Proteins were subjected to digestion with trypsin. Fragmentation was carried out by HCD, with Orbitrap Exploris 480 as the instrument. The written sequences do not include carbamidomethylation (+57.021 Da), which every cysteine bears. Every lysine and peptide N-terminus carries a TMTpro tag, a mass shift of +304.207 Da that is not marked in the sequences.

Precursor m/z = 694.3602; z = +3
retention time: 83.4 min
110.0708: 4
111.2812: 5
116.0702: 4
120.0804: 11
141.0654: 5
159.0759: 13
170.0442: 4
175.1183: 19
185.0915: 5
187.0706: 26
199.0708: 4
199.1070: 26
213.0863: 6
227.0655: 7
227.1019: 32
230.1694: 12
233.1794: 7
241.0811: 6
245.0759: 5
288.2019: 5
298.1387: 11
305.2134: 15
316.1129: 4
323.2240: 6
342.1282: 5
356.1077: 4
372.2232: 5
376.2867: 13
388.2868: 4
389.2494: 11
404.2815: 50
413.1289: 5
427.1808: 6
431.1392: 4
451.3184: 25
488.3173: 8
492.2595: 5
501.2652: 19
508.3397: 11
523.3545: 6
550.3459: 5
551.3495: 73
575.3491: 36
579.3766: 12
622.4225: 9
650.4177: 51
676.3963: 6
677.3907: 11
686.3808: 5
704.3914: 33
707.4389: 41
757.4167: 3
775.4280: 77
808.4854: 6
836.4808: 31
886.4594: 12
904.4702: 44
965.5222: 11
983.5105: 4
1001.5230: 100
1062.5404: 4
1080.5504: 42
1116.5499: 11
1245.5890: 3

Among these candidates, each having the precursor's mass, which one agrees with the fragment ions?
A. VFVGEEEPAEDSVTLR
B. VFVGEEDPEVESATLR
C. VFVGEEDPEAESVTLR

C, i.e. VFVGEEDPEAESVTLR. A count of matched b and y ions gives 13 for A, 16 for B and 19 for C.

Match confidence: 99%
Explained peaks: y9 1001.5230; y7 775.4280; b2 551.3495; b3 650.4177; b1 404.2815; y8 904.4702; b7 1080.5504; b4 707.4389; y5 575.3491; y6 704.3914; int. PE 227.1019; b5 836.4808; int. GE 187.0706; int. PE-CO 199.1070; y1 175.1183; y9++ 501.2652; cleaved tag 305.2134; a1 376.2867; int. GE-CO 159.0759; y8-H2O 886.4594; y10 1116.5499; y3 389.2494; imm(F) 120.0804; b6 965.5222; int. PEA 298.1387; a3 622.4225; y4 488.3173; int. ED-H2O 227.0655; int. PEAE 427.1808; a2 523.3545; int. DP 213.0863; a5 808.4854; int. EDP 342.1282; y2 288.2019; int. ED 245.0759; int. DP-CO 185.0915; y3-NH3 372.2232; y6-H2O 686.3808; y9-H2O++ 492.2595; int. GEED 431.1392; b7-H2O 1062.5404; y9-H2O 983.5105; int. GEE 316.1129; y11 1245.5890; y7-H2O 757.4167